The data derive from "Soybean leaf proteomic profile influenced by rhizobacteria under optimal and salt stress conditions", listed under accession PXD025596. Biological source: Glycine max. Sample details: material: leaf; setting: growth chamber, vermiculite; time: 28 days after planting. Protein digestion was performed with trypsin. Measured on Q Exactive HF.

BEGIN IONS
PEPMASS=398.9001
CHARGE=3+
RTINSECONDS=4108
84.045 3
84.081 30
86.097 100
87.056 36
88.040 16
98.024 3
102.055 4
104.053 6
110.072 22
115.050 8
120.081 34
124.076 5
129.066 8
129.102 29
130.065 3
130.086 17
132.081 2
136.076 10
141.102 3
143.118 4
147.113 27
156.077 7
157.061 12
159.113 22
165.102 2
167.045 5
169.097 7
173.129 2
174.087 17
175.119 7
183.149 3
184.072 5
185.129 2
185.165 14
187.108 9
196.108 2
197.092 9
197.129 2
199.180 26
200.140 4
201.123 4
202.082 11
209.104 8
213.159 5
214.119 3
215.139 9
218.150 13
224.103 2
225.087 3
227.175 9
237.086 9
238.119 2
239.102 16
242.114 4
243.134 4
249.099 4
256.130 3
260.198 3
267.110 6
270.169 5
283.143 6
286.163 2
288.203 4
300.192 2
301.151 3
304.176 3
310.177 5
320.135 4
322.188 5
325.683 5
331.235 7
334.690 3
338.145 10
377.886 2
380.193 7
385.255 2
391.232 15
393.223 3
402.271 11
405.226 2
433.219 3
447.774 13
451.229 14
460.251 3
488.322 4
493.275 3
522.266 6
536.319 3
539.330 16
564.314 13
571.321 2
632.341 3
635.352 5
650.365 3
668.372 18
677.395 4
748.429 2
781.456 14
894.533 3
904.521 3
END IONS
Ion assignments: 86.097 imm L/I, 87.056 a1, 84.081 imm K-NH3, 129.102 y1-H2O, 147.113 y1, 199.180 internal LL-CO, 159.113 internal SV-CO, 110.072 imm H, 668.372 y6, 174.087 a2, 130.086 y1-NH3, 539.330 y5, 391.232 y7++, 185.165 internal VL-CO, 451.229 internal LEHA, 781.456 y7, 447.774 y8++, 218.150 y2, 402.271 y4, 202.082 b2, 338.145 internal EHA, 215.139 internal LE-CO, 227.175 internal LL, 187.108 internal SV, 209.104 internal HA, 331.235 y3, 169.097 internal SV-H2O, 380.193 internal LEH, 267.110 internal EH, 283.143 b3-H2O, 270.169 y5++, 213.159 internal VL, 184.072 b2-H2O, 322.188 internal HAI, 325.683 y6-H2O++, 320.135 internal EHA-H2O, 200.140 y2-H2O, 102.055 imm E, 249.099 internal EH-H2O, 243.134 internal LE, 201.123 y2-NH3, 301.151 b3, 393.223 precursor-NH3+++, 894.533 y8, 84.045 imm E-H2O, 650.365 y6-H2O, 493.275 internal LLEH, 334.690 y6++, 185.129 internal AI, 300.192 internal SVL
Call: NSVLLEHAIAK [firm, 99%]
PTMs: none; Monoisotopic mass: 1193.6768 Da; Explained intensity: 69%; Order not fixed by the main ion series: N1-S2